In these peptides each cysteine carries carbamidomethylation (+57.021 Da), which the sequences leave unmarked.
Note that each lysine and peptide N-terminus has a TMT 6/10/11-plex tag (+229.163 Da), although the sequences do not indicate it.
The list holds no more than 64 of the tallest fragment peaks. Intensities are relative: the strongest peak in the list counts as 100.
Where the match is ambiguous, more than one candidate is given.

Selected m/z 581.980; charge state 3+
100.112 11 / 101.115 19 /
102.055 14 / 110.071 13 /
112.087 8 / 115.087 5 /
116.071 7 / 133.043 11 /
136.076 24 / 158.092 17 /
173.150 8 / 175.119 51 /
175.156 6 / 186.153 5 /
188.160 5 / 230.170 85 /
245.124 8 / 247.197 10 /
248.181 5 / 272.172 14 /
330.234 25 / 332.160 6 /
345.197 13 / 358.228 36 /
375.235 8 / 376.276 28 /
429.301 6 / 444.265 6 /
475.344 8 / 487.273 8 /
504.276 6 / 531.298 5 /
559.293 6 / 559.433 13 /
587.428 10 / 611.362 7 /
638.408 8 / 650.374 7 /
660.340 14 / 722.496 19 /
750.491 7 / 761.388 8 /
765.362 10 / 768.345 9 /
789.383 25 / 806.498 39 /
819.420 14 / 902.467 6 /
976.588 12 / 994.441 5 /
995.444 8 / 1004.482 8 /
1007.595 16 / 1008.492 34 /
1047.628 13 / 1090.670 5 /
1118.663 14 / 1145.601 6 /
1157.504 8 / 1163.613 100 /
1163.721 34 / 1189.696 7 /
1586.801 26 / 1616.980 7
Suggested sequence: KYPEAAACYGR
Assignment confidence: near certain
Other contenders: -
Modifications: only the fixed ones | Molecular formula: C72[13C]8H124N18[15N]2O21S | Calculated mass: 1742.9180 Da | Backbone bonds with an ion: 7 of 10 | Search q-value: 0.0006 | Protein: E3 ubiquitin-protein ligase CHIP (STUB1, Q9UNE7) | Position in protein: 41-51 | Taxon: Homo sapiens | Neutral mass: 1742.918 Da
Ions assigned:
ion	m/z
immonium E	102.055
immonium R-NH3	112.087
immonium C(cam)	133.043
immonium Y	136.076
y1-NH3	158.092
y1	175.119
whole tag	230.170
a1	559.433
b1	587.428
a2	722.496
b2	750.491
y7	768.345
b4	976.588
y9	994.441
b5	1047.628
a6	1090.670
b6	1118.663
y10	1157.504
b7	1189.696

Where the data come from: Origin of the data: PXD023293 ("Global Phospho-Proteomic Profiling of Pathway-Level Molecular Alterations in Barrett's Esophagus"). Species: Homo sapiens. Digestion enzyme: trypsin. The instrument was Q Exactive HF-X. Multiply charged fragments may be listed at their singly charged m/z, since the data were charge-deconvoluted.